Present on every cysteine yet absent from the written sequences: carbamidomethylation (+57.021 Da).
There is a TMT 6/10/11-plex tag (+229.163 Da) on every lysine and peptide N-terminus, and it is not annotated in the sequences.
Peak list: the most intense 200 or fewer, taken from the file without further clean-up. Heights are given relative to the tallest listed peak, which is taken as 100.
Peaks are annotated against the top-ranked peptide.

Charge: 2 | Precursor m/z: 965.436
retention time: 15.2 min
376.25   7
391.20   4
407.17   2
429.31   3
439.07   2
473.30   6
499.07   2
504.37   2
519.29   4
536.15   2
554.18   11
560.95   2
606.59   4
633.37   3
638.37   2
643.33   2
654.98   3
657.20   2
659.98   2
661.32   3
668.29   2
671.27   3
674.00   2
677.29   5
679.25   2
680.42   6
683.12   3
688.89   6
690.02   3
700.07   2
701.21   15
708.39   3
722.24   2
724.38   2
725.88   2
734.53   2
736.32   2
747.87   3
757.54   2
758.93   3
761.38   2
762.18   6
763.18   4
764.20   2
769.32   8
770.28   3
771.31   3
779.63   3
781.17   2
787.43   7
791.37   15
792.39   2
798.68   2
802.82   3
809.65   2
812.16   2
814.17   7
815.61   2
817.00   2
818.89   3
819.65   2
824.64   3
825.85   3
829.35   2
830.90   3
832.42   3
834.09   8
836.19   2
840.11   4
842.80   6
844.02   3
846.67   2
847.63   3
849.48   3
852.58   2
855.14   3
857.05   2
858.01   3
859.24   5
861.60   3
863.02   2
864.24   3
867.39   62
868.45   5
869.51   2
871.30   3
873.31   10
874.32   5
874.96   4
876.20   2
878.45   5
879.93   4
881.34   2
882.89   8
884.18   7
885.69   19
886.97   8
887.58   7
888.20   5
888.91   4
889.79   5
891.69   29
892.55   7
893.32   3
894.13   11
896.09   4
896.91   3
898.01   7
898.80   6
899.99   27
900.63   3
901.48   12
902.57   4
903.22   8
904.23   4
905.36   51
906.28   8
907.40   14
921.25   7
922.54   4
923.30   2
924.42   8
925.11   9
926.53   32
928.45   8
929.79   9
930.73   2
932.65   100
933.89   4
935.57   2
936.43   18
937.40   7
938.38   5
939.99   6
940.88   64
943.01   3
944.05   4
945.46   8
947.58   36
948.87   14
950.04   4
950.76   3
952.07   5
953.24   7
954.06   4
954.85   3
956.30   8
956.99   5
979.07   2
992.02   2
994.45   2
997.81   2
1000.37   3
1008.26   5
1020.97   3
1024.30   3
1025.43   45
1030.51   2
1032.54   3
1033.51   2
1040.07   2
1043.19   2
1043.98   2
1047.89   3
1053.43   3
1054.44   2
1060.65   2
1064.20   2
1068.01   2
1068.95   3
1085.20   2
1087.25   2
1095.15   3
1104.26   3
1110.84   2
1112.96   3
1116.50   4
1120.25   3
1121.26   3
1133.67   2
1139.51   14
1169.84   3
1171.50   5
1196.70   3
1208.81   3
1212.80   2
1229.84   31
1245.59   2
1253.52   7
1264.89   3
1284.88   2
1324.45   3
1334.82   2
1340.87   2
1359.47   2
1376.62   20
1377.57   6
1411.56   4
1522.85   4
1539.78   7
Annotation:
- 391.20: y3
- 554.18: y4
- 701.21: y5
- 928.45: y7
- 1025.43: y8
- 1139.51: y9
- 1253.52: y10
- 1411.56: y12
- 519.29: b3
- 677.29: b5
- 791.37: b6
- 905.36: b7
- 1116.50: b9
- 1376.62: b11
- 1539.78: b12
- 536.15: y4-H2O
- 956.30: precursor-H2O²⁺
- 792.39: b6+i
- 906.28: b7+i
- 1377.57: b11+i
Possible peptides:
  TTSSANNPNLM(ox)YQDE 0.99
Modifications: oxidation on M11 | Molecular formula: C76[13C]4H125N20[15N]O32S | Explained intensity: 19% | Observed mass: 1928.857 Da

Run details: The sample comes from Homo sapiens. The sample: strain: HEK293T; material: cells; extract: phosphopeptide enrichment (Fe-NTA); fraction: 4. enzyme=trypsin. Which instrument and fragmentation? Orbitrap Fusion Lumos and CID. Fragments were measured at unit resolution, so match them within 0.5 m/z.